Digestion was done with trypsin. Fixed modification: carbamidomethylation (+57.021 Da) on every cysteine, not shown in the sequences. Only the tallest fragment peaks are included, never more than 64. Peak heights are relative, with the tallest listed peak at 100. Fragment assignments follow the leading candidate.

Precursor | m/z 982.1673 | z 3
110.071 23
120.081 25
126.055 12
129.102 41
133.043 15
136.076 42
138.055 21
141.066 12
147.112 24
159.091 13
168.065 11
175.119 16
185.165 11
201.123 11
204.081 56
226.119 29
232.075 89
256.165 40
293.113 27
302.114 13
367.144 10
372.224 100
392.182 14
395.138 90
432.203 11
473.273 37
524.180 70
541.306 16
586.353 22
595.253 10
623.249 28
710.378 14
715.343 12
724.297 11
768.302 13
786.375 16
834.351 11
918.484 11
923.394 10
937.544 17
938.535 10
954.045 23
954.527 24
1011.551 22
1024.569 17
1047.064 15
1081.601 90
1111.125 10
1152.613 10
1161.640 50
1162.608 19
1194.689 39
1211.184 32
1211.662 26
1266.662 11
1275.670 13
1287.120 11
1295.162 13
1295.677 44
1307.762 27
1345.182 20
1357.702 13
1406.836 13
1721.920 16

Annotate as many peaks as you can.
  372.224 y3
  395.138 b3
  1081.601 y10
  232.075 b2
  524.180 b4
  204.081 a2
  1161.640 y21++
  136.076 imm(Y)
  129.102 y1-H2O
  1194.689 y11
  473.273 y4
  226.119 internal PQ
  623.249 b5
  1307.762 y12
  293.113 internal YE
  147.112 y1
  954.045 y17++
  110.071 imm(H)
  1011.551 y18++
  586.353 y5
  1024.569 y9
  937.544 y8
  541.306 y10++
  1047.064 y19++
  133.043 a1
  392.182 internal YEV
  1275.670 y23++
  159.091 imm(W)
  1406.836 y13
  201.123 internal VT
  1287.120 b23++
  1266.662 y23-H2O++
  724.297 b6
  834.351 b7-H2O
  595.253 a5
  367.144 a3
  1152.613 y21-H2O++
  923.394 b8

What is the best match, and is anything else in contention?
CAYEVTQAN[Deamidated]GKWEVLIGSTHILTPQK
Reliability: fairly high
Competing matches: none found

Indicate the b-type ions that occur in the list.
b2, b3, b4, b5, b6, b8 and b23.